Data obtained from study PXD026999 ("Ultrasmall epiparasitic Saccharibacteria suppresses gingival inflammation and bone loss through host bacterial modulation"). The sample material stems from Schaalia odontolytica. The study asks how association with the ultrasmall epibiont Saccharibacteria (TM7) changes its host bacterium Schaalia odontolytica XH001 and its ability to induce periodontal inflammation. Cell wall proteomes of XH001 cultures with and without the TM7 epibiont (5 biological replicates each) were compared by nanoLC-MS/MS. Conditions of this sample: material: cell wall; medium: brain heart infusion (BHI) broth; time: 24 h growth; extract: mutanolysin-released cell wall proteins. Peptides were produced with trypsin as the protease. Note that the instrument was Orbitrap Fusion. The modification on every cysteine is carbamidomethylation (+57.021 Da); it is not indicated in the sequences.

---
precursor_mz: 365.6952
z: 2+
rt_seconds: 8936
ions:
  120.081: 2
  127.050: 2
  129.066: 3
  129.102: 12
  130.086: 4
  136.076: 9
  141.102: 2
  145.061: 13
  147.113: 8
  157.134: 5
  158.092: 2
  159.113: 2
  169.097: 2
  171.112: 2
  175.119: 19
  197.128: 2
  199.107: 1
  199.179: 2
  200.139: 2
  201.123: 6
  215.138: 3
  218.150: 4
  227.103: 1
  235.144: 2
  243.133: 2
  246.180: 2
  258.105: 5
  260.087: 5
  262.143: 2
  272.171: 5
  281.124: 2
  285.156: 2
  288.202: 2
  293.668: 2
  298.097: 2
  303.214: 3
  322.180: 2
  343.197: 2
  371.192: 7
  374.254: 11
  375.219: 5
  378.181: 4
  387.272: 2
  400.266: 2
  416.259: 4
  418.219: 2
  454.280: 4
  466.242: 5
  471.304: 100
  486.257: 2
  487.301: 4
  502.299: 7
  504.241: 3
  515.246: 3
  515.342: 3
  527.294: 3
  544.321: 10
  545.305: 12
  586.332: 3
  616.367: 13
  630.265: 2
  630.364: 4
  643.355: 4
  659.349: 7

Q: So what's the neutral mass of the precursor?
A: It is 729.376 Da, since (m/z − 1.00728) × 2 gives that value.

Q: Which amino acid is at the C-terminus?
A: It is arginine (R).

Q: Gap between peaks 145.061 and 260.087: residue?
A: They sit 115.026 apart, and that matches aspartate (D) (residue mass 115.027).

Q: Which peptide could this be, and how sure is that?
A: SGDPAKR (99%)

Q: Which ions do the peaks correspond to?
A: y1+ (175.12), y2+ (303.21), y3+ (374.25), y4+ (471.30), y5+ (586.33), y5++ (293.67), y6+ (643.36), y6++ (322.18), b2+ (145.06), b3+ (260.09), y1-NH3+ (158.09), y4-NH3+ (454.28), y5-NH3++ (285.16), b2-H2O+ (127.05), int PA-CO (141.10), int PA (169.10), int AK (200.14)

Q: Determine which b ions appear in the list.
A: b2 and b3.

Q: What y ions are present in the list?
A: y1, y2, y3, y4, y5 and y6.

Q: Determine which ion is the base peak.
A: The signal at m/z 471.304 corresponds to y4+, namely the last 4 residues (PAKR), charge 1+.